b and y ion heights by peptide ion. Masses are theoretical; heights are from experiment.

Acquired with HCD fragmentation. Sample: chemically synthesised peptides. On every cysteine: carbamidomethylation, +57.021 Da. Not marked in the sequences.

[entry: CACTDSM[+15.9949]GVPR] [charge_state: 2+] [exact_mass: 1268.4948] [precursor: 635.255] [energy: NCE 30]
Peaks
175.12; I=10 y1+ / 232.08; I=59 b2+ / 272.17; I=100 y2+ / 392.11; I=47 b3+ / 428.26; I=16 y4+ / 519.72; I=13 y9++ / 575.30; I=16 y5+ / 662.33; I=31 y6+ / 777.36; I=33 y7+ / 878.40; I=64 y8+
1038.43; I=81 y9+

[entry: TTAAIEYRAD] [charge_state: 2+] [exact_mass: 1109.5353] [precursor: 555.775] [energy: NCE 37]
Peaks
134.04; I=3 y1+ / 203.10; I=48 b2+ / 205.08; I=3 y2+ / 274.14; I=34 b3+ / 345.18; I=24 b4+ / 361.18; I=11 y3+ / 383.69; I=3 y6++ / 458.26; I=1 b5+ / 524.25; I=87 y4+ / 653.29; I=91 y5+
766.37; I=73 y6+ / 837.41; I=74 y7+ / 906.47; I=1 b8+ / 908.45; I=100 y8+ / 1009.49; I=5 y9+

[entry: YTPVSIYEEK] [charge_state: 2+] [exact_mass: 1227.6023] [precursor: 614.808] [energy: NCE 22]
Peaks
147.11; I=1 y1+ / 265.12; I=19 b2+ / 276.16; I=1 y2+ / 362.17; I=1 b3+ / 405.20; I=1 y3+ / 461.24; I=1 b4+ / 482.75; I=100 y8++ / 533.28; I=3 y9++ / 548.27; I=1 b5+ / 568.26; I=1 y4+
661.36; I=1 b6+ / 681.35; I=1 y5+ / 768.38; I=6 y6+ / 867.45; I=1 y7+ / 953.46; I=1 b8+ / 964.50; I=30 y8+ / 1065.55; I=1 y9+

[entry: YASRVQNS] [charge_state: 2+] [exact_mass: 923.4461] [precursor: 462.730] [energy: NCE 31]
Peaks
106.05; I=8 y1+ / 220.09; I=14 y2+ / 235.11; I=23 b2+ / 348.15; I=1 y3+ / 353.19; I=2 b6++ / 478.24; I=12 b4+ / 577.31; I=9 b5+ / 603.32; I=8 y5+ / 690.35; I=100 y6+ / 705.37; I=37 b6+
761.39; I=72 y7+ / 819.41; I=9 b7+

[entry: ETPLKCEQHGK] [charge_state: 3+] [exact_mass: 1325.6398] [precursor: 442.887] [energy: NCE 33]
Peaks
147.11; I=15 y1+ / 204.13; I=20 y2+ / 231.10; I=13 b2+ / 341.19; I=14 y3+ / 379.67; I=21 y6++ / 443.71; I=48 y7++ / 500.26; I=43 y8++ / 548.78; I=100 y9++ / 758.33; I=41 y6+ / 886.42; I=26 y7+
999.50; I=16 y8+

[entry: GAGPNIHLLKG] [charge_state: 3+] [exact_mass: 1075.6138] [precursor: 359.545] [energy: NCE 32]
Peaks
129.07; I=95 b2+ / 186.09; I=9 b3+ / 204.13; I=100 y2+ / 215.65; I=2 y4++ / 284.18; I=12 y5++ / 317.22; I=31 y3+ / 340.73; I=6 y6++ / 397.75; I=15 y7++ / 430.30; I=29 y4+ / 446.27; I=23 y8++
474.78; I=16 y9++ / 567.36; I=56 y5+ / 680.45; I=15 y6+ / 794.49; I=23 y7+